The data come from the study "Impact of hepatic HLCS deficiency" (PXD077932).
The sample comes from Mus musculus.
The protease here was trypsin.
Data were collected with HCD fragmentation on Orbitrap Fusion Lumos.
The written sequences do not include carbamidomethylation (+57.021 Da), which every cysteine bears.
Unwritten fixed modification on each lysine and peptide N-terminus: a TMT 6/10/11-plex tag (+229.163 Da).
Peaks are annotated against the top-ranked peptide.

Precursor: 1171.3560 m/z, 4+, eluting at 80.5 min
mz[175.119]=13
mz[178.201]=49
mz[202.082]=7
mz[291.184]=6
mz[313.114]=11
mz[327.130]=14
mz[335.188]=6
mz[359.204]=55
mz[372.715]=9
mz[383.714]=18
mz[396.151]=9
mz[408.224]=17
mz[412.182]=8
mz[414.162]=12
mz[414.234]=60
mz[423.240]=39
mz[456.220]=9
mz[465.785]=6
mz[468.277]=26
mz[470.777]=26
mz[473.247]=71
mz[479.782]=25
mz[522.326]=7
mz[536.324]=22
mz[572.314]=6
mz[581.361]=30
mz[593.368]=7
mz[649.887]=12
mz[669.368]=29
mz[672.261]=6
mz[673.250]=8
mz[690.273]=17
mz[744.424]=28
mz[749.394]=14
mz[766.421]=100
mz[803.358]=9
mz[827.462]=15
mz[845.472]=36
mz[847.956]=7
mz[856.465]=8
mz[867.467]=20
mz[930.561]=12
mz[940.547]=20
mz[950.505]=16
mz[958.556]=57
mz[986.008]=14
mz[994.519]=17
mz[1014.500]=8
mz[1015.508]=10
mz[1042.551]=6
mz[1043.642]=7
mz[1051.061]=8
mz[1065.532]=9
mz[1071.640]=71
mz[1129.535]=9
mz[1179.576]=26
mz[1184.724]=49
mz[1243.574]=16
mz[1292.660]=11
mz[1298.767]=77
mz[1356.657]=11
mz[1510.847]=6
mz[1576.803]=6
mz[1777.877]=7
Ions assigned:
ion	m/z
y1 +R	175.119
y3 +PS	359.204
y4 +N	473.247
y5 +V	572.314
y6 +P	669.368
y6++	335.188
y7 +P	766.421
y7++	383.714
y8 +T	867.467
y9 +M(ox)	1014.500
y10 +D	1129.535
y11 +N	1243.574
y12 +L	1356.657
b2 +TH	468.277
b3 +L	581.361
b3++	291.184
b4 +Y	744.424
b4++	372.715
b5 +T	845.472
b5++	423.240
b6 +L	958.556
b6++	479.782
b7 +I	1071.640
b7++	536.324
b8 +L	1184.724
b9 +N	1298.767
b9++	649.887
b11 +PD	1510.847
b13++ +NS	856.465
b15++ +FE	994.519
b16++ +I	1051.061
y4-NH3	456.220
y7-NH3	749.394
y9-CH4SO	950.505
y10-CH4SO	1065.532
y11-CH4SO	1179.576
y12-CH4SO	1292.660
y15-CH4SO	1576.803
y17-CH4SO	1777.877
b5-H2O	827.462
b5-H2O++	414.234
b6-H2O	940.547
b6-H2O++	470.777
b13-NH3++	847.956
b15-NH3++	986.008
b16-NH3++	1042.551
a6	930.561
a7	1043.642
int. NS	202.082
int. NPD	327.130
int. PPVN	408.224
int. PDNS	414.162
int. PDNSFE	690.273
y9 isotope	1015.508
Matches:
#1 THLYTLILNPDNSFEILVDQSVVNSGNLLNDM(ox)TPPVNPSR	99%
Mass error: +1.0 ppm; Cleavages seen: 23 of 39; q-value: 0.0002; Protein match: Calnexin (Canx, P35564); Protein's organism: Mus musculus; Order not shown by the fragments: T1-H2, P10-D11, N12-S13, F14-E15, L17-L28, P38-S39